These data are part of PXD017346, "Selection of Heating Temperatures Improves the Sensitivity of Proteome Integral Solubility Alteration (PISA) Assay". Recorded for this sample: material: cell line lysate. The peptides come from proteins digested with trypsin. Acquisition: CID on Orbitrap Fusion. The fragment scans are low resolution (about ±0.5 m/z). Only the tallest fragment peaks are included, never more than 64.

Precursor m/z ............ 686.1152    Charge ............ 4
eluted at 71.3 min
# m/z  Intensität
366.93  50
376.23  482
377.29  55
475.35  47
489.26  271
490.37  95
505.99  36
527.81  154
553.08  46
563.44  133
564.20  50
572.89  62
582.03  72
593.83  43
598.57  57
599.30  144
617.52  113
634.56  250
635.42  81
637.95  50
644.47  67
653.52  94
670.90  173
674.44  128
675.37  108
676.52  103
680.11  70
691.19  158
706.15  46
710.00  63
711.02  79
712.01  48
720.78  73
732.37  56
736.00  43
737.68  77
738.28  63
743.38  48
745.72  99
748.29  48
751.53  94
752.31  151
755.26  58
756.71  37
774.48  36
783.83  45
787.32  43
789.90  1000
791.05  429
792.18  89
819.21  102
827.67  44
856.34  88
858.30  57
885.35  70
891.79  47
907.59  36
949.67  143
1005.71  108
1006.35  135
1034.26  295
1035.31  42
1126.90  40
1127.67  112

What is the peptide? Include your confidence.
[+229.1629]-EEFQQYAAALQAGMEIGWLK[+229.1629]
Posterior probability: 99%

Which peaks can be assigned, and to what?
ion	m/z
y1	376.23
y1 M+1	377.29
y2	489.26
y2 M+1	490.37
b6²⁺	527.81
y9²⁺	617.52
b10²⁺	691.19
y4	732.37
b13²⁺	819.21
b16²⁺	1005.71
b17²⁺	1034.26
y18²⁺	1127.67